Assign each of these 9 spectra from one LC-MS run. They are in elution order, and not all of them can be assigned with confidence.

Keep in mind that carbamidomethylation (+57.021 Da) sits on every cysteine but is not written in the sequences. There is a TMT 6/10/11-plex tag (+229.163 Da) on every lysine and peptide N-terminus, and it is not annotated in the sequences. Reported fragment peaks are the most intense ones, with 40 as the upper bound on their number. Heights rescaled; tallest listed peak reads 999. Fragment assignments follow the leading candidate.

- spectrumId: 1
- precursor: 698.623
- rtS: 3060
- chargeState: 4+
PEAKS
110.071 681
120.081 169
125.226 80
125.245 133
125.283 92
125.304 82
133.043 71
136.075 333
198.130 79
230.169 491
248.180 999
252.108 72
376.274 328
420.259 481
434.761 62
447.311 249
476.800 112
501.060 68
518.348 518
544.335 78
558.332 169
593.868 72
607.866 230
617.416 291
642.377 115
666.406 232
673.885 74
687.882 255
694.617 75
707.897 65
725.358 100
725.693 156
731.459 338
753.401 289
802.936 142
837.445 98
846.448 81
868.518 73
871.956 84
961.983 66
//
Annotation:
376.274  y1+
447.311  y2+
518.348  y3+
617.416  y4+
731.459  y5+
868.518  y6+
434.761  y6++
420.259  b3++
476.800  b4++
558.332  b5++
607.866  b6++
687.882  b7++
753.401  b8++
802.936  b9++
846.448  b10++
961.983  b12++
725.358  b14+++
837.445  b10-H2O++
252.108  internal-HN
110.071  imm. H
133.043  imm. C(cam)
136.075  imm. Y
230.169  tag ion
725.693  b14+++ iso1
Putative peptide: KHDIYVCMVSCAHNVAAK at M+1
Conf.: confident
Alternatives: none close
Molecular formula: C113[13C]12H203N30[15N]3O32S3

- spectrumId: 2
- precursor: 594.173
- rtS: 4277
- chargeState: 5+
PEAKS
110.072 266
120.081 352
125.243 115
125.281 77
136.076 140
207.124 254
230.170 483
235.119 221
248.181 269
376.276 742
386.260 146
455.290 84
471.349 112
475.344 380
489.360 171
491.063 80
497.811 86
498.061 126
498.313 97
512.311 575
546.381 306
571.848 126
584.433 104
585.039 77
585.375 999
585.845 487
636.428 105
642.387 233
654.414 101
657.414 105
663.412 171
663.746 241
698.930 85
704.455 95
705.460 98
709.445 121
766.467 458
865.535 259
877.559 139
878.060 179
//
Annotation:
376.276  y1+
475.344  y2+
546.381  y3+
709.445  y4+
766.467  y5+
865.535  y6+
455.290  b6++
512.311  b7++
585.845  b8++
642.387  b9++
698.930  b10++
877.559  b11++
585.375  b11+++
663.412  b13+++
207.124  internal-PH-CO
235.119  internal-PH
471.349  internal-IK
584.433  internal-LIK
705.460  internal-IKPH
110.072  imm. H
120.081  imm. F
136.076  imm. Y
230.170  tag ion
663.746  b13+++ iso1
878.060  b11++ iso1
Putative peptide: RIEAPLNFLIKPHIVGYAVK at M+1
Conf.: confident
Alternatives: none close
Molecular formula: C133[13C]12H236N31[15N]3O31

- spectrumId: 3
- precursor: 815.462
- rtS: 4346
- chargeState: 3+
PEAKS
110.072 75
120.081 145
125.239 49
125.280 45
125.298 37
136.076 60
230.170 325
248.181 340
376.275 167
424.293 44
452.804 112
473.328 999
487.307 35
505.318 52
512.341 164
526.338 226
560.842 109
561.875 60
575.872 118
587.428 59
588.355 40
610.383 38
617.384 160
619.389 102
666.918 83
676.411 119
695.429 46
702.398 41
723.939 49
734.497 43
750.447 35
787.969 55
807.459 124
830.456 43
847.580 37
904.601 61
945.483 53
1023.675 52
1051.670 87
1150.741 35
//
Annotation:
376.275  y1+
473.328  y2+
588.355  y3+
702.398  y4+
830.456  y5+
945.483  y6+
587.428  b1+
734.497  b2+
847.580  b3+
424.293  b3++
904.601  b4+
452.804  b4++
1051.670  b5+
526.338  b5++
1150.741  b6+
575.872  b6++
619.389  b7++
676.411  b8++
807.459  b10++
610.383  b7-H2O++
1023.675  a5+
120.081  imm. F
230.170  tag ion
Putative peptide: KFLGFVSNFDQNDPK at M+1
Conf.: confident
Alternatives: none close
Molecular formula: C105[13C]12H178N23[15N]3O30

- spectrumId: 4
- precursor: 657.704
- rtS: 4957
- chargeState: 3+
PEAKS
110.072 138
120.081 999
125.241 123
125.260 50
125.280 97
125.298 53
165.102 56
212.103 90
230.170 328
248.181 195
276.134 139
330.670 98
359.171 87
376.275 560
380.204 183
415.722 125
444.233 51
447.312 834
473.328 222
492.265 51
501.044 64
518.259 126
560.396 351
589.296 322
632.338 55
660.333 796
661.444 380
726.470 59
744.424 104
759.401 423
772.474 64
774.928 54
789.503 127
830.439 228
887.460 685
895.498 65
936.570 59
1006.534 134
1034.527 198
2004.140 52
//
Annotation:
376.275  y1+
447.312  y2+
560.396  y3+
661.444  y4+
789.503  y5+
936.570  y6+
518.259  b3+
589.296  b4+
660.333  b5+
759.401  b6+
830.439  b7+
887.460  b8+
1034.527  b9+
772.474  y5-NH3+
632.338  a5+
1006.534  a9+
276.134  internal-FQ
120.081  imm. F
230.170  tag ion
Putative peptide: CGAAAVAGFFQTLAK at M+1
Conf.: confident
Alternatives: none close
Molecular formula: C84[13C]8H146N20[15N]2O23S

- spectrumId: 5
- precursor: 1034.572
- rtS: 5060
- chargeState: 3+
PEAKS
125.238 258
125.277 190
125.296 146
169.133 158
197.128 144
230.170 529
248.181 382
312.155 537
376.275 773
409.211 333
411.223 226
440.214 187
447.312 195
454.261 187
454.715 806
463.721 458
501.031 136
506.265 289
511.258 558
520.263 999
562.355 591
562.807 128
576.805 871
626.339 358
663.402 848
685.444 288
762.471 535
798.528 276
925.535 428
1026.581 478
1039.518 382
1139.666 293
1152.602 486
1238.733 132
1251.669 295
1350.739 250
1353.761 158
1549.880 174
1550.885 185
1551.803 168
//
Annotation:
376.275  y1+
562.355  y2+
663.402  y3+
762.471  y4+
925.535  y5+
1026.581  y6+
1139.666  y7+
1238.733  y8+
1353.761  y9+
1549.880  y11+
454.261  b2+
463.721  b6++
1039.518  b7+
520.263  b7++
1152.602  b8+
576.805  b8++
1251.669  b9+
626.339  b9++
1350.739  b10+
1551.803  b12+
454.715  b6-H2O++
511.258  b7-H2O++
169.133  internal-PV-CO
197.128  internal-PV
312.155  internal-PVD
411.223  internal-PVDV
230.170  tag ion
1550.885  y11+ iso1
Putative peptide: HSPNCTLIVVSNPVDVLTYVTWK at M+1
Conf.: confident
Alternatives: none close
Molecular formula: C136[13C]8H228N32[15N]2O39S

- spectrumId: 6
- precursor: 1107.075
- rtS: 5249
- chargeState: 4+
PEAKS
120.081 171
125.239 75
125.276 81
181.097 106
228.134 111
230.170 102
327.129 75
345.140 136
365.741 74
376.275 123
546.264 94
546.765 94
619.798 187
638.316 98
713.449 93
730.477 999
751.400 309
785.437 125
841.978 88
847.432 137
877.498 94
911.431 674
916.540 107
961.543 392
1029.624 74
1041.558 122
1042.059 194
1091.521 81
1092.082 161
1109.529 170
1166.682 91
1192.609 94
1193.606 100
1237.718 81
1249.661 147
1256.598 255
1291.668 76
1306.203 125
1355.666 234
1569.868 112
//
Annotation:
376.275  y1+
730.477  y4+
365.741  y4++
916.540  y6+
1029.624  y7+
1166.682  y8+
1237.718  y9+
1569.868  y12+
785.437  y12++
841.978  y13++
877.498  y14++
961.543  y16++
1041.558  y17++
1092.082  y18++
1249.661  y21++
1306.203  y22++
638.316  b3+
751.400  b4+
911.431  b5+
1109.529  b7+
1256.598  b8+
1355.666  b9+
713.449  y4-NH3+
847.432  b5-CH4SO+
1091.521  b7-H2O+
1291.668  b9-CH4SO+
228.134  internal-VQ
327.129  internal-QTD-H2O
345.140  internal-QTD
120.081  imm. F
230.170  tag ion
1042.059  y17++ iso1
Putative peptide: FNM[Oxidation]ICPTFVQTDIIN[Deamidated]SLTCPAALGQFAHLADPTRK at M+2
Conf.: likely
Alternatives: FNM[Oxidation]ICPTFVQTDIINSLTCPAALGQFAHLADPTRK at M+3 [unlikely]

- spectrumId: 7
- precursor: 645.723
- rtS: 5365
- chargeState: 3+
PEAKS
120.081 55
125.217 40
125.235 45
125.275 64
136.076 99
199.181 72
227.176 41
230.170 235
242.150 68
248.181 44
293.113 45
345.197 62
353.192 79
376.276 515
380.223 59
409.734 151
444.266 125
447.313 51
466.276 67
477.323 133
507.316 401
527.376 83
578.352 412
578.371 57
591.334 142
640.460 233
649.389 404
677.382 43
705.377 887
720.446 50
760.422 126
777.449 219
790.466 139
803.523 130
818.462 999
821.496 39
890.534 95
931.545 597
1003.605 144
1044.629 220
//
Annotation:
376.276  y1+
507.316  y2+
578.352  y3+
649.389  y4+
777.449  y5+
890.534  y6+
345.197  b1+
444.266  b2+
591.334  b3+
705.377  b4+
818.462  b5+
931.545  b6+
1044.629  b7+
760.422  y5-NH3+
677.382  a4+
790.466  a5+
199.181  internal-LL-CO
227.176  internal-LL
242.150  internal-IQ
120.081  imm. F
230.170  tag ion
Putative peptide: DVFNLLLIQAAMK at M+1
Conf.: confident
Alternatives: none close
Molecular formula: C84[13C]8H154N18[15N]2O22S

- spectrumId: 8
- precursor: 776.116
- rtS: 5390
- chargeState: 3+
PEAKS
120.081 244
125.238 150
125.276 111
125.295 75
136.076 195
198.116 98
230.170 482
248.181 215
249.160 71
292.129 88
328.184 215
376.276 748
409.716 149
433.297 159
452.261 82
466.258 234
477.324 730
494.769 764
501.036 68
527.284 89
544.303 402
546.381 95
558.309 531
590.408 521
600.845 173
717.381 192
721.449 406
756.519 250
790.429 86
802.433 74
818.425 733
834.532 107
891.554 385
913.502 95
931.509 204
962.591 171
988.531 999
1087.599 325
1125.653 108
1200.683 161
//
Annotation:
376.276  y1+
477.324  y2+
590.408  y3+
721.449  y4+
834.532  y5+
891.554  y6+
962.591  y7+
1125.653  y8+
558.309  b4+
818.425  b6+
931.509  b7+
988.531  b8+
1087.599  b9+
1200.683  b10+
913.502  b7-H2O+
790.429  a6+
292.129  internal-YAG
136.076  imm. Y
230.170  tag ion
Putative peptide: AEGAPYIGVLYAGLMLTK at M+1
Conf.: confident
Alternatives: none close
Molecular formula: C103[13C]8H179N21[15N]2O28S

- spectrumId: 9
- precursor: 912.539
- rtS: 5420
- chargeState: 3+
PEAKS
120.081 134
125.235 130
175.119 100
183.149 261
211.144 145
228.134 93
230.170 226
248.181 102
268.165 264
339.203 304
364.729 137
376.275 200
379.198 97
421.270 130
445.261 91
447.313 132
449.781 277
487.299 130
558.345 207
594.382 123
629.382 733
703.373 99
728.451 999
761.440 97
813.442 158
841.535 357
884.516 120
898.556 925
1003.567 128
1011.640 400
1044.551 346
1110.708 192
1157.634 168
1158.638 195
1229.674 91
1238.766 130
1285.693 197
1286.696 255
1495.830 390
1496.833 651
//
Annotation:
175.119  y1+
487.299  y4+
703.373  y6+
1044.551  y9+
1157.634  y10+
1285.693  y12+
1495.830  y14+
445.261  b2+
558.345  b3+
629.382  b4+
728.451  b5+
841.535  b6+
898.556  b7+
1011.640  b8+
1110.708  b9+
1238.766  b10+
183.149  internal-PL-CO
211.144  internal-PL
228.134  internal-VQ
268.165  internal-PLG
339.203  internal-QPL
230.170  tag ion
1158.638  y10+ iso1
1286.696  y12+ iso1
1496.833  y14+ iso1
Putative peptide: NTLAVIGLVQPLGAIMPISEIQAR at M+2
Conf.: confident
Alternatives: none close
Molecular formula: C120[13C]4H214N31[15N]O34S

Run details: The biological material was derived from Gadus morhua. Juvenile male Atlantic cod were injected with the Ppar agonists WY-14,643 or GW501516 at low and high dose, or with solvent control. Liver proteomics with TMT 10-plex labelling was used to study effects on lipid metabolism. Sample details: material: liver. Peptides were generated by digestion with trypsin. Instrument and fragmentation method: Q Exactive, HCD.